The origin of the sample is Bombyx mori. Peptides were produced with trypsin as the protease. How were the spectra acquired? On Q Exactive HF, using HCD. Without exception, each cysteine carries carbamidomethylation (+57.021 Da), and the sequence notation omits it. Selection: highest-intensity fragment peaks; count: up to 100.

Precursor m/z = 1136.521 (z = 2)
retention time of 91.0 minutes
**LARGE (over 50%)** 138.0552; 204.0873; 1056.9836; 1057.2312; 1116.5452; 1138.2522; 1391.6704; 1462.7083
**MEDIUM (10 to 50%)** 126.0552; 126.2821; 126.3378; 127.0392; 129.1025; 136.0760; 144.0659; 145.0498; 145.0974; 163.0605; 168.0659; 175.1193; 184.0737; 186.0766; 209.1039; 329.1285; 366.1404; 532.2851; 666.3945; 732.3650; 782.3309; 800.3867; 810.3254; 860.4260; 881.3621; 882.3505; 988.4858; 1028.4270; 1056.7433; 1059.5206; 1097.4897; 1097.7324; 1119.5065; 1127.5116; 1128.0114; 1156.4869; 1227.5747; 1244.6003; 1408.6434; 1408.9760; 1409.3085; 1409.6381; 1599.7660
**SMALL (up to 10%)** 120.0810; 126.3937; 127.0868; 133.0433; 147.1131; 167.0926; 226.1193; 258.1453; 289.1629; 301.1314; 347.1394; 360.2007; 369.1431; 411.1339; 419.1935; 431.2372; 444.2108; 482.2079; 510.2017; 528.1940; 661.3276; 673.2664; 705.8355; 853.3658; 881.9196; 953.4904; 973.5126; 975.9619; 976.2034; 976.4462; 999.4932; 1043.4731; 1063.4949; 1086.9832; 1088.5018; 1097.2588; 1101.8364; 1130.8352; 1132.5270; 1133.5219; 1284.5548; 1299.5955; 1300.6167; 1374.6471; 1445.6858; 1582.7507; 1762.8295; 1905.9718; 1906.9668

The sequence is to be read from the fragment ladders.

The precursor m/z of 1136.521 at charge 2+ translates to a neutral mass of 2271.027 Da.

The y series goes from the C-terminus, and its starting value is water plus a proton (19.018):
y1 175.1193: +156.1015 = R
y2 289.1629: +114.0436 = N
y3 360.2007: +71.0378 = A
y4 431.2372: +71.0365 = A
y5 532.2851: +101.0479 = T
y6 661.3276: +129.0425 = E
y7 732.3650: +71.0374 = A
y8 860.4260: +128.0610 = Q
y9 988.4858: +128.0598 = Q
y10 1059.5206: +71.0348 = A
y11 1116.5452: +57.0246 = G
y12 1244.6003: +128.0551 = Q
y13 1391.6704: +147.0701 = F
y14 1462.7083: +71.0379 = A
y15 1599.7660: +137.0577 = H
y16 1762.8295: +163.0635 = Y
MH+ - last y ion: 509.21 = a gap that this step does not resolve

b series from the N-terminal end, starting value H+ (1.007):
b? 347.1394: +346.1321 = a gap that this step does not resolve
b? 510.2017: +163.0623 = Y
b? 673.2664: +163.0647 = Y
b? 810.3254: +137.0590 = H
b? 881.3621: +71.0367 = A
b? 1028.4270: +147.0649 = F
b? 1156.4869: +128.0599 = Q
b? 1284.5548: +128.0679 = a mass that would fit Q, or A + G

What the steps support is {346.1321}YYHAFQGAQQAETAANR; they leave the rest open.

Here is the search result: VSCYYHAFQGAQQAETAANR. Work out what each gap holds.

346.1321 Da is VSC[+57.0215], whose residues add up to 346.131.
Total: 2271.013 Da calculated, 2271.027 Da from the precursor.

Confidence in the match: almost certain, 99%
Interpreted peaks: 175.1193 -> y1 | 289.1629 -> y2 | 360.2007 -> y3 | 431.2372 -> y4 | 532.2851 -> y5 | 661.3276 -> y6 | 732.3650 -> y7 | 860.4260 -> y8 | 988.4858 -> y9 | 1059.5206 -> y10 | 1116.5452 -> y11 | 1244.6003 -> y12 | 1391.6704 -> y13 | 1462.7083 -> y14 | 1599.7660 -> y15 | 800.3867 -> y15(2+) | 1762.8295 -> y16 | 881.9196 -> y16(2+) | 1043.4731 -> y18(2+) | 1086.9832 -> y19(2+) | 347.1394 -> b3 | 510.2017 -> b4 | 673.2664 -> b5 | 810.3254 -> b6 | 881.3621 -> b7 | 1028.4270 -> b8 | 1156.4869 -> b9 | 1284.5548 -> b11 | 1227.5747 -> y12-NH3 | 1374.6471 -> y13-NH3 | 1445.6858 -> y14-NH3 | 1582.7507 -> y15-NH3 | 329.1285 -> b3-H2O | 482.2079 -> a4 | 782.3309 -> a6 | 853.3658 -> a7 | 1127.5116 -> precursor-H2O(2+) | 1128.0114 -> precursor-NH3(2+) | 411.1339 -> SCY internal | 120.0810 -> imm. F | 133.0433 -> imm. C(cam) | 136.0760 -> imm. Y